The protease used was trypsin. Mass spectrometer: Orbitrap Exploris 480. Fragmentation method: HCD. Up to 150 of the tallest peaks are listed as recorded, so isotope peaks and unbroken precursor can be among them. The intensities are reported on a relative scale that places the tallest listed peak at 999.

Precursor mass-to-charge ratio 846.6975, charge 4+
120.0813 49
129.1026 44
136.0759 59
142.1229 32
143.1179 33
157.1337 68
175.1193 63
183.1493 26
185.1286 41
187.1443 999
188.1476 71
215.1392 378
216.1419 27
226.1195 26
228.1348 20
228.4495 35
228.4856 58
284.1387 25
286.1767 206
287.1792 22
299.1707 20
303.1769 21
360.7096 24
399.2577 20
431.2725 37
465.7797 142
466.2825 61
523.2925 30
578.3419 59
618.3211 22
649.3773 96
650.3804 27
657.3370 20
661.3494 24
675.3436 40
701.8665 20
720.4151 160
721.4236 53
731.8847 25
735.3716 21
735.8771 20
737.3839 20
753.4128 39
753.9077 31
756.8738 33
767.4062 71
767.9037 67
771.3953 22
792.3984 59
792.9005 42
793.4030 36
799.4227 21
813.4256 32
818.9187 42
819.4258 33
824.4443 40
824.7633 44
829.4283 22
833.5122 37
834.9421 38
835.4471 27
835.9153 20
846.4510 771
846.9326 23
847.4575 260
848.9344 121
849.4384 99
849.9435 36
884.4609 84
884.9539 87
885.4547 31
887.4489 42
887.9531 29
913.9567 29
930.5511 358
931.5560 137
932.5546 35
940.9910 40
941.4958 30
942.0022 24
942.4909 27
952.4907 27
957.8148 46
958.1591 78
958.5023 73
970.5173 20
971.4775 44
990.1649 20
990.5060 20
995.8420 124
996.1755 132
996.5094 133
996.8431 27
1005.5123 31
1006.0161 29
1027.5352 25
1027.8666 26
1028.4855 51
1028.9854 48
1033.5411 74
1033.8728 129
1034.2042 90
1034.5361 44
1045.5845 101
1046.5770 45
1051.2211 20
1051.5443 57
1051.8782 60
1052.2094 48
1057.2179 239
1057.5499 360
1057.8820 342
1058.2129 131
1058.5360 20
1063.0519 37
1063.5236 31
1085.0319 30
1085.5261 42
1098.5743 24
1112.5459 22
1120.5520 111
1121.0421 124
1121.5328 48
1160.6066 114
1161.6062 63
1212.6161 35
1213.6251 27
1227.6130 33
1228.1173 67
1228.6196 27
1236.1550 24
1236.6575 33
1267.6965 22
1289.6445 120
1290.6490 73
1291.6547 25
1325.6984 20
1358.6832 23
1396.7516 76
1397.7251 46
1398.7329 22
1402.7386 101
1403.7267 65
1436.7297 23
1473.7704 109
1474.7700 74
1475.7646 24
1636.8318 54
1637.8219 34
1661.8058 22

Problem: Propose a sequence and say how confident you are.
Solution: TIALNGVEDVRTVLEHYALEDDPLAAFKQR (99%)

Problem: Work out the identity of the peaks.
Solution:
a(2): 187.1443
b(2): 215.1392
y(28)(3+) 13C: 1057.5499
y(8): 930.5511
y(28)(3+) 13C2: 1057.8820
y(28)(3+): 1057.2179
b(3): 286.1767
y(6): 720.4151
y(8)(2+): 465.7797
y(8) 13C: 931.5560
y(26)(3+) 13C2: 996.5094
y(26)(3+) 13C: 996.1755
y(28)(3+) 13C3: 1058.2129
y(27)(3+) 13C: 1033.8728
y(26)(3+): 995.8420
y(11): 1289.6445
y(10): 1160.6066
y(13): 1473.7704
y(12): 1402.7386
y(9): 1045.5845
y(5): 649.3773
y(27)(3+) 13C2: 1034.2042
y(13) 13C: 1474.7700
y(27)(3+): 1033.5411
y(11) 13C: 1290.6490
a(2) 13C: 188.1476
internal IA-28: 157.1337
b(22)(2+) 13C: 1228.1173
y(10) 13C: 1161.6062
y(1): 175.1193
y(8)(2+) 13C: 466.2825
y(4): 578.3419
immonium Y: 136.0759
y(14): 1636.8318
y(6) 13C: 721.4236
immonium F: 120.0813
y(25)(3+): 957.8148
y(27)(3+) 13C3: 1034.5361
y(15)(2+): 887.4489
y(14)(2+): 818.9187
internal IA: 185.1286
y(21)(3+): 824.4443
y(3): 431.2725
y(8) 13C2: 932.5546
y(14) 13C: 1637.8219
y(21)(2+) 13C: 1236.6575
y(14)(2+) 13C: 819.4258
b(22)(2+): 1227.6130
y(9)(2+): 523.2925
y(15)(2+) 13C: 887.9531
y(5) 13C: 650.3804
b(2) 13C: 216.1419
b(22)(2+) 13C2: 1228.6196
y(26)(3+) 13C3: 996.8431
y(11) 13C2: 1291.6547
y(13) 13C2: 1475.7646
y(21)(2+): 1236.1550
b(18)(3+): 661.3494
y(6)(2+): 360.7096
b(3) 13C: 287.1792
y(2): 303.1769
internal ALN: 299.1707
y(13)(2+): 737.3839
b(4): 399.2577
y(12)(2+): 701.8665
internal LN: 228.1348

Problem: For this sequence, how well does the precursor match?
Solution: The calculated m/z equals 846.6953; accordingly, the error equals +2.6 ppm.

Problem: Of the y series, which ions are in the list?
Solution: y1, y2, y3, y4, y5, y6, y8, y9, y10, y11, y12, y13, y14, y15, y21, y25, y26, y27 and y28.

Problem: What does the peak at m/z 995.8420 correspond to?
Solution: The m/z 995.8420 peak is y(26)(3+), meaning the last 26 residues (NGVEDVRTVLEHYALEDDPLAAFKQR), charge 3+.